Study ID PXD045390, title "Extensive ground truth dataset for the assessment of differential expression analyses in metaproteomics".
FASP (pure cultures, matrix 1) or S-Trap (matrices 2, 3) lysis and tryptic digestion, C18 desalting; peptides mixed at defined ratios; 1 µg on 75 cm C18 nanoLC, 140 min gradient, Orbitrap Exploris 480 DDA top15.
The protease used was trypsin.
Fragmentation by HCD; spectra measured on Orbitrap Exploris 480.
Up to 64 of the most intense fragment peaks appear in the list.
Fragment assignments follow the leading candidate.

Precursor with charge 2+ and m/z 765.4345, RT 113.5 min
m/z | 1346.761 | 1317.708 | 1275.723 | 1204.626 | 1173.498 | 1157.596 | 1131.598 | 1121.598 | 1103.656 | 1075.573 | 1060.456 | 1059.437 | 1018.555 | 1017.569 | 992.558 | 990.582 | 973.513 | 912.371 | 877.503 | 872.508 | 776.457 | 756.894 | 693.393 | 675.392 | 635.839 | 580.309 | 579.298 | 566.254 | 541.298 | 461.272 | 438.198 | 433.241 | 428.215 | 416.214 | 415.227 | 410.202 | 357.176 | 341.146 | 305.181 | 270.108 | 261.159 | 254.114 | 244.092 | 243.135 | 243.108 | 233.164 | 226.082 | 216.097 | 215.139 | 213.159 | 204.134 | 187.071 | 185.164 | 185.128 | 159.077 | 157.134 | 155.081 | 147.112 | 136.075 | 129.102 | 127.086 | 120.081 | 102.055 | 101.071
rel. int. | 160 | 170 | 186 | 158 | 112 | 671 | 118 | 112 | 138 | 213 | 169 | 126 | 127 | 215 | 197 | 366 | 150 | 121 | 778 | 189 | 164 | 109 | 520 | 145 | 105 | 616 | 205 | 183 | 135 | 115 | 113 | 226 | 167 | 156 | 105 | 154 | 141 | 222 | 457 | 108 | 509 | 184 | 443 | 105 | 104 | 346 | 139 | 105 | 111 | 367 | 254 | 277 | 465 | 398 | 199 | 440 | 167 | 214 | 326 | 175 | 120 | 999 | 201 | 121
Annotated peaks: {"y1+ +K": 147.112, "y5+": 675.392, "y9+": 1075.573, "y10+ +E": 1204.626, "y11+ +L": 1317.708, "b2+ +VI": 213.159, "y1-H2O+": 129.102, "a2+": 185.164, "Q immonium": 101.071, "E immonium": 102.055}
Ranking:
1. VILESAELTQIWK 90%
Mods: none; Calculated monoisotopic mass: 1528.8501 Da; Share of listed intensity explained: 14%; Bond coverage: 5 of 12; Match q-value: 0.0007; Source protein: Rhizobium leguminosarum bv. viciae plasmid pRL10 complete genome, strain 3841 (pRL100056, Q1M875); Location: 293-305; Organism: Rhizobium johnstonii; Order taken from the database: V1-I2, S5-L8, T9-W12